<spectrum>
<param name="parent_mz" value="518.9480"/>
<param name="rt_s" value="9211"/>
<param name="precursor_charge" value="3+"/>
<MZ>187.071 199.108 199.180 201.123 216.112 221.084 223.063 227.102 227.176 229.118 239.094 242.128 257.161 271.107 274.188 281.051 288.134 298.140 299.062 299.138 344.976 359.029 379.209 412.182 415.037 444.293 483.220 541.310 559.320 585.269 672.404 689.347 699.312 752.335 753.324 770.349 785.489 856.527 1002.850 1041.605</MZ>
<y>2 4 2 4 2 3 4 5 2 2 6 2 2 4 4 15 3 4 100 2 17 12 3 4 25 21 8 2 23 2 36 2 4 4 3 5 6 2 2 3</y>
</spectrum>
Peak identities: 274.188 = y2 +VR, 444.293 = y4 +GI, 559.320 = y5 +D, 672.404 = y6 +L, 785.489 = y7 +I, 856.527 = y8 +A, 1041.605 = y10 +AN, 288.134 = b2 +WT, 585.269 = b5 +PEA, 699.312 = b6 +N, 770.349 = b7 +A, 257.161 = y2-NH3, 541.310 = y5-H2O, 752.335 = b7-H2O, 753.324 = b7-NH3, 298.140 = internal PEA, 412.182 = internal PEAN, 483.220 = internal PEANA
Interpretation: WTPEANAILDGIVR (99%)
Calculated monoisotopic mass: 1553.8202 Da | Mass error: +1.3 ppm | Bonds covered: 9 of 13 | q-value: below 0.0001 | From protein: Chlorophyllide reductase subunit Z (bchZ, Q8KAN1) | Taxon: Chlorobaculum tepidum | Neutral mass: 1553.822 Da

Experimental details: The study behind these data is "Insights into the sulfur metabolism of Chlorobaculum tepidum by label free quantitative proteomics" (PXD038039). The sample under study is from Chlorobaculum tepidum TLS. Experimental condition: material: whole cell lysate; time: 20 hours post incubation. The peptides come from proteins digested with trypsin. Fragmentation used: HCD.